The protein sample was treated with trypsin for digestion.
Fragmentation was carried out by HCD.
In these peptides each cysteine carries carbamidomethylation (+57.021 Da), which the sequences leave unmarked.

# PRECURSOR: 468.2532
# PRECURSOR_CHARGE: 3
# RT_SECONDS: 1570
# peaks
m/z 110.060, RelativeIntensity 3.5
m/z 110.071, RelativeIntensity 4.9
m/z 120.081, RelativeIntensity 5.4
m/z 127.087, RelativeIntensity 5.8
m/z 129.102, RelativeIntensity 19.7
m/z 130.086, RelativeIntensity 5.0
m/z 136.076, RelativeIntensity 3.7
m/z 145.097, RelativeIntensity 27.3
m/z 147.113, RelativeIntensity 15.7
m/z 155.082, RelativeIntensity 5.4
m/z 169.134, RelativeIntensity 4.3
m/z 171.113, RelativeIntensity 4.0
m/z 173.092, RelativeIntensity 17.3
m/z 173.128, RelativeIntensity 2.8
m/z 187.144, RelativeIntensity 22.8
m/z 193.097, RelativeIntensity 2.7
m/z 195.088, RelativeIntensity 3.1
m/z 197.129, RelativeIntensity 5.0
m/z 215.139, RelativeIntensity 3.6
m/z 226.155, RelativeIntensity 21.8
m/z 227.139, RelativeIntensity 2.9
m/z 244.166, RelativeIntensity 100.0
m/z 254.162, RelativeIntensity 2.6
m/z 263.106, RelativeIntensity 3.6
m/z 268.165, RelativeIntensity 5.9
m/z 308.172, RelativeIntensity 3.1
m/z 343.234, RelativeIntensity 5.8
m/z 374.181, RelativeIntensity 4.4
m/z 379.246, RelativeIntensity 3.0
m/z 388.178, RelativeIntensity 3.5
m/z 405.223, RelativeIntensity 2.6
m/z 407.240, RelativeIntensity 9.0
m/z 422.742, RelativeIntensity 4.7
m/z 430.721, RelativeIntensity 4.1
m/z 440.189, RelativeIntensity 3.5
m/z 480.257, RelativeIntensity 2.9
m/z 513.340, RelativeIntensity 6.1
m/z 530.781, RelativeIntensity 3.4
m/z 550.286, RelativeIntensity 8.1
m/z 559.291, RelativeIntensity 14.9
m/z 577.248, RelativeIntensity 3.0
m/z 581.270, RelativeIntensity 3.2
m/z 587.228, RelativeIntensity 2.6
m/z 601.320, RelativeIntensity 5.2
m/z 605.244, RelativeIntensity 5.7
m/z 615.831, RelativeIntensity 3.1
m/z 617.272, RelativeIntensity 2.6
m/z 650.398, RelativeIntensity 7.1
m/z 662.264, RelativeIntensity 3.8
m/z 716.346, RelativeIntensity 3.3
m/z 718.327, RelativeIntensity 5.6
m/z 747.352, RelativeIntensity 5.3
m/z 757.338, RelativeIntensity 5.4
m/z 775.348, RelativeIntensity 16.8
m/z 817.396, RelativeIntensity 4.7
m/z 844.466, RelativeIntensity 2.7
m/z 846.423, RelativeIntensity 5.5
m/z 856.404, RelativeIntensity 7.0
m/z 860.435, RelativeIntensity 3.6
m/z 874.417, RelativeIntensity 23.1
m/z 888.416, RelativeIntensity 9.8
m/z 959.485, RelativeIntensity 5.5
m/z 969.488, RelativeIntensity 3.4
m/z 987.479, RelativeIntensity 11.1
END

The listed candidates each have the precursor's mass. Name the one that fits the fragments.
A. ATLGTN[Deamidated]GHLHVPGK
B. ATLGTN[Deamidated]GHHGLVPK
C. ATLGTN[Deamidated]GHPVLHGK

B, ATLGTN[Deamidated]GHHGLVPK.

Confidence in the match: 99%
Assigned peaks: y2 244.17, a2 145.10, int TL-CO 187.14, y2-H2O 226.16, y1-H2O 129.10, b2 173.09, y1 147.11, y11^2+ 559.29, int HGLV 407.24, y11-H2O^2+ 550.29, y6 650.40, y5 513.34, b3-H2O 268.17, y3 343.23, b2-H2O 155.08, int VP 197.13, y1-NH3 130.09, imm H 110.07, y8^2+ 422.74, int VP-CO 169.13, int LG 171.11, int TL 215.14, y10^2+ 530.78, y12^2+ 615.83, int HGL 308.17, int GH 195.09, y9^2+ 480.26, y2-NH3 227.14